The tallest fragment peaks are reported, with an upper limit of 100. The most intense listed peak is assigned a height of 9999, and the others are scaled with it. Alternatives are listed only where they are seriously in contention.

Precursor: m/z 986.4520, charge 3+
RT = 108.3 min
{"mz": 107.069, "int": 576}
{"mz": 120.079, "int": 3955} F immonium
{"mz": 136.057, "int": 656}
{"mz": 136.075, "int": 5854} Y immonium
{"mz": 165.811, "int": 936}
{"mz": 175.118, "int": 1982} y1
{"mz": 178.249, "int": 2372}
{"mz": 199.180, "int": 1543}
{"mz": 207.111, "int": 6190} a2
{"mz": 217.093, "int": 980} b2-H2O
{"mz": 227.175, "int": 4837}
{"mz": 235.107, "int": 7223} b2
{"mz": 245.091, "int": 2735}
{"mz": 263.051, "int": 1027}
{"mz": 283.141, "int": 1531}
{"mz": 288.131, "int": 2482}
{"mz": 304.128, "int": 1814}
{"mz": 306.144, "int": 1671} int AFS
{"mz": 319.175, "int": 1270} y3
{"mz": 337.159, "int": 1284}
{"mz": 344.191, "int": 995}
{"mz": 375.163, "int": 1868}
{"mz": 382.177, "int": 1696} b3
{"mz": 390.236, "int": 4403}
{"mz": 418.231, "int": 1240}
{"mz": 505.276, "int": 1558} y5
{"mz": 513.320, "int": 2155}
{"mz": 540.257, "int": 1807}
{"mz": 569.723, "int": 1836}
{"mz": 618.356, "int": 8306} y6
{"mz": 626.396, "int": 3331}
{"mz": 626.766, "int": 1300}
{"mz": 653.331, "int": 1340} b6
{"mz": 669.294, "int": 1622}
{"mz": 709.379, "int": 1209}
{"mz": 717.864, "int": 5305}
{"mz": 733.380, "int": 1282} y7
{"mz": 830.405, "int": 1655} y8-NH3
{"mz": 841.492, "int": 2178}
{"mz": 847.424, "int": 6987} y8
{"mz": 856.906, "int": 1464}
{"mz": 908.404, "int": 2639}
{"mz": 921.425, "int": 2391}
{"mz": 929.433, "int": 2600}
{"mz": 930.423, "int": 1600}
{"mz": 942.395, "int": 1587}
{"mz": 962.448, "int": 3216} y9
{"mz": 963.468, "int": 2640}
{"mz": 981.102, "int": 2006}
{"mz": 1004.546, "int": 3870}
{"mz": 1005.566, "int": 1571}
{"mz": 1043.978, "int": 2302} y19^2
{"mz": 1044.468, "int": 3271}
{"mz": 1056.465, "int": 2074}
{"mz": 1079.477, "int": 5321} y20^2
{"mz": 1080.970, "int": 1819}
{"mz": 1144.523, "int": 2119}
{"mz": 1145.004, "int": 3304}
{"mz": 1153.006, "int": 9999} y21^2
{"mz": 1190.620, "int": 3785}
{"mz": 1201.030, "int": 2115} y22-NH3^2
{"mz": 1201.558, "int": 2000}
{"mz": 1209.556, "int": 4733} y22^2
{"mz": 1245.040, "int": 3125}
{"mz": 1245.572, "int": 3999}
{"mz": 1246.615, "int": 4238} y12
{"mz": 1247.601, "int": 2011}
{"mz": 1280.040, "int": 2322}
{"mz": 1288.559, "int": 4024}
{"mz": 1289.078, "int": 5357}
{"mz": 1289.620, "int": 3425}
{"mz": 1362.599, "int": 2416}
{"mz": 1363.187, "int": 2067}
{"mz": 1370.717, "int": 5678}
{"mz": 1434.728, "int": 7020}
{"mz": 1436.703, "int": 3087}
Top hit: YAFSALFANDNLFAQGNIDNDLSVSGR and a calcium ion in place of two protons (+37.947 Da), position not fixed by the fragments
Confidence in the match: 0.90

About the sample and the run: Sample details: organism: Saccharomyces cerevisiae. Digestion of the proteins employed trypsin. The fragmentation method was HCD.